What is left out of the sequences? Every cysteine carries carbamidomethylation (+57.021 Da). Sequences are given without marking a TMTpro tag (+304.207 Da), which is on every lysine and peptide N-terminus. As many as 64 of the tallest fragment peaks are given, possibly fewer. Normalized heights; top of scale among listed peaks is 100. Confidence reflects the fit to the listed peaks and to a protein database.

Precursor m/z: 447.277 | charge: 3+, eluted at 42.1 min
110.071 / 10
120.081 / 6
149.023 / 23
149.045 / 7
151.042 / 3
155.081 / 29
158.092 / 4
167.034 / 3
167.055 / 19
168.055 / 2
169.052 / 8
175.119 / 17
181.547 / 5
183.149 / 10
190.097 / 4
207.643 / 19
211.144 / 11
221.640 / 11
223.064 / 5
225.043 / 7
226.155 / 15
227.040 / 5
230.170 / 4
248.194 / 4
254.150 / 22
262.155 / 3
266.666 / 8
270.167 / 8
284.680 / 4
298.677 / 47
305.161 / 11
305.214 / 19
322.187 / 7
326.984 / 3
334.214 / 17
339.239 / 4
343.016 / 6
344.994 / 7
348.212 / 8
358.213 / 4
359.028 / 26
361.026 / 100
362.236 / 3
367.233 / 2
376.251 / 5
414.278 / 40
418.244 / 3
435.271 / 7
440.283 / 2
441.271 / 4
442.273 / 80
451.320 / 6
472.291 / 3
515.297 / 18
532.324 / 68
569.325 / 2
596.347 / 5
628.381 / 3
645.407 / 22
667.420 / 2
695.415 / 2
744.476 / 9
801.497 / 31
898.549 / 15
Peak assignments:
  175.119 y1
  322.187 y2
  435.271 y3
  532.324 y4
  266.666 y4++
  645.407 y5
  744.476 y6
  801.497 y7
  898.549 y8
  442.273 b1
  221.640 b1++
  270.167 b2++
  596.347 b3
  298.677 b3++
  695.415 b4
  348.212 b4++
  158.092 y1-NH3
  305.161 y2-NH3
  418.244 y3-NH3
  515.297 y4-NH3
  628.381 y5-NH3
  414.278 a1
  667.420 a4
  441.271 precursor-H2O+++
  155.081 internal PG
  183.149 internal LP-CO
  211.144 internal LP
  254.150 internal PGV
  358.213 internal PLF
  367.233 internal PGVL
  110.071 immonium H
  120.081 immonium F
  305.214 tag ion
First choice: HPGVLPLFR
How sure: 99%
Also possible: -
Modifications: only the fixed ones
Chemical formula: C58[13C]7H103N15[15N]2O13
Theoretical neutral mass: 1338.8097 Da
Bonds covered: 8 of 8
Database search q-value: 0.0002
Source protein: Signal-induced proliferation-associated 1-like protein 3 (Sipa1l3, G3X9J0)
Protein positions: 186-194

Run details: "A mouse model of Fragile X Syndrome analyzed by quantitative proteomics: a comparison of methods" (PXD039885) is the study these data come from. In terms of species, the sample is from Mus musculus. Cleaved with trypsin. Acquired on Orbitrap Eclipse with HCD.